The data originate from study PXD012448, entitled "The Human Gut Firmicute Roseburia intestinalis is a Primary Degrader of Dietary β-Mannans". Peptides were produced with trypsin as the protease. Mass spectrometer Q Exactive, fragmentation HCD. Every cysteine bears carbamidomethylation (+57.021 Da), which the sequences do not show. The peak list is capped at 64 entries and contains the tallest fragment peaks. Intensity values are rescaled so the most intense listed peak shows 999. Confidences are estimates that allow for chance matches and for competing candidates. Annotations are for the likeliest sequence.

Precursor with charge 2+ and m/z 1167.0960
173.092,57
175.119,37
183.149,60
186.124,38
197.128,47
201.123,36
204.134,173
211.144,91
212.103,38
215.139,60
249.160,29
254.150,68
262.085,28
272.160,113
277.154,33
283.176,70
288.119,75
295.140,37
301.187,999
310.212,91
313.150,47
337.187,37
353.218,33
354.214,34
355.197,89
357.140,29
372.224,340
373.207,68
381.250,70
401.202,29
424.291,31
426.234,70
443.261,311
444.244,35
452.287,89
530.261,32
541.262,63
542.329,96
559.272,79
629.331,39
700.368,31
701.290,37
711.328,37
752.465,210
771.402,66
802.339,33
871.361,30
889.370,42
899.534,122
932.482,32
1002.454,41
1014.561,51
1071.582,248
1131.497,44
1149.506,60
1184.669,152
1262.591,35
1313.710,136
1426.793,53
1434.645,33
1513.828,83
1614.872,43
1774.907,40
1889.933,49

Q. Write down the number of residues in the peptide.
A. A total of 23 residues.

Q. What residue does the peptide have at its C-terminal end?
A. K, that is, lysine.

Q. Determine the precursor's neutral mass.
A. 2332.177 Da, found by subtracting 1.00728 from the m/z and multiplying the difference by 2.

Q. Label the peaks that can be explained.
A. 204.134 = y2 +GK | 301.187 = y3 +P | 372.224 = y4 +A | 443.261 = y5 +A | 542.329 = y6 +V | 752.465 = y8 +PL | 899.534 = y9 +F | 1014.561 = y10 +D | 1071.582 = y11 +G | 1184.669 = y12 +I | 1313.710 = y13 +E | 1426.793 = y14 +L | 1513.828 = y15 +S | 1614.872 = y16 +T | 1774.907 = y17 +C | 1889.933 = y18 +D | 272.160 = b3 +TGL | 373.207 = b4 +T | 444.244 = b5 +A | 559.272 = b6 +D | 1149.506 = b11 | 1262.591 = b12 +I | 1434.645 = b14 +GD | 186.124 = y2-H2O | 283.176 = y3-H2O | 354.214 = y4-H2O | 254.150 = b3-H2O | 355.197 = b4-H2O | 426.234 = b5-H2O | 541.262 = b6-H2O | 701.290 = b7-H2O | 802.339 = b8-H2O | 889.370 = b9-H2O | 1002.454 = b10-H2O | 1131.497 = b11-H2O | 173.092 = internal TA | 183.149 = internal PL-CO | 197.128 = internal LT-H2O | 201.123 = internal SL | 211.144 = internal PL | 215.139 = internal LT | 262.085 = internal CT | 288.119 = internal TAD | 310.212 = internal PLV | 381.250 = internal PLVA | 401.202 = internal LTAD | 452.287 = internal PLVAA

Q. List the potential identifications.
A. TGLTADCTSLEIGDFPLVAAPGK
Estimated confidence: very strong
Competing matches: -

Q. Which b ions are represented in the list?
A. b3, b4, b5, b6, b11, b12 and b14.

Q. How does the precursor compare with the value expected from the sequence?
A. From the calculated m/z, 1167.0883, an error of +6.6 ppm follows.

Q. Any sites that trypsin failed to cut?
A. Count: 0.

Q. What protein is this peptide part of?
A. Caffeyl-CoA reductase-Etf complex subunit CarE (etfA, C7G573), residues 119 to 141.